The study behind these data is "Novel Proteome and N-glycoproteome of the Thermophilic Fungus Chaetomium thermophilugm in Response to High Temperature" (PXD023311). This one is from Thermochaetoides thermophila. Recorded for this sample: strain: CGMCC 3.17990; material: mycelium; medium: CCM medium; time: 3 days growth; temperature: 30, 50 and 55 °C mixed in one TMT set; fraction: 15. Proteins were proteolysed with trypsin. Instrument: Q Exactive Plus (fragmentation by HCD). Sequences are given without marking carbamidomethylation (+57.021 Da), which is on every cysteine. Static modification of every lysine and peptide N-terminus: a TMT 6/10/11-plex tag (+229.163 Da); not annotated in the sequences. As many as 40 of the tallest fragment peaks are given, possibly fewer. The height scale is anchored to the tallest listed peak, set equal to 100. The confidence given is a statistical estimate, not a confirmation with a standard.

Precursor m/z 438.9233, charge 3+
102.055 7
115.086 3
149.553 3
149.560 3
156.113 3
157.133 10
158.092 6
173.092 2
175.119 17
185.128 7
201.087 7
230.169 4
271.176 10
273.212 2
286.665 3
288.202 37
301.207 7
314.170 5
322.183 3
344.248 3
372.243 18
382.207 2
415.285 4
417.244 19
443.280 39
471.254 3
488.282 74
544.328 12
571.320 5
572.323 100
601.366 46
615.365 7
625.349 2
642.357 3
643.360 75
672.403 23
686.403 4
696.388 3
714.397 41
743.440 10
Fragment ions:
mz,ion
175.119,y1 +R
288.202,y2 +L
417.244,y3 +E
488.282,y4 +A
601.366,y5 +L
672.403,y6 +A
743.440,y7 +A
301.207,b1 +A
372.243,b2 +A
443.280,b3 +A
572.323,b4 +E
643.360,b5 +A
714.397,b6 +A
158.092,y1-NH3
271.176,y2-NH3
471.254,y4-NH3
625.349,b5-H2O
696.388,b6-H2O
273.212,a1
344.248,a2
415.285,a3
544.328,a4
615.365,a5
686.403,a6
157.133,internal AL-CO
173.092,internal AE-CO
185.128,internal AL
201.087,internal AE
314.170,internal LAE
102.055,immonium E
230.169,whole tag
Peptide candidates: {"AAAEAALAELR": "very strong, 99%"}
PTMs: only the fixed ones
Molecular formula: C54[13C]4H100N15[15N]O18
Calculated mass: 1313.7506 Da
Mass error: -1.9 ppm
Backbone bonds with an ion: 10 of 10
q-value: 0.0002
Order taken from the database: none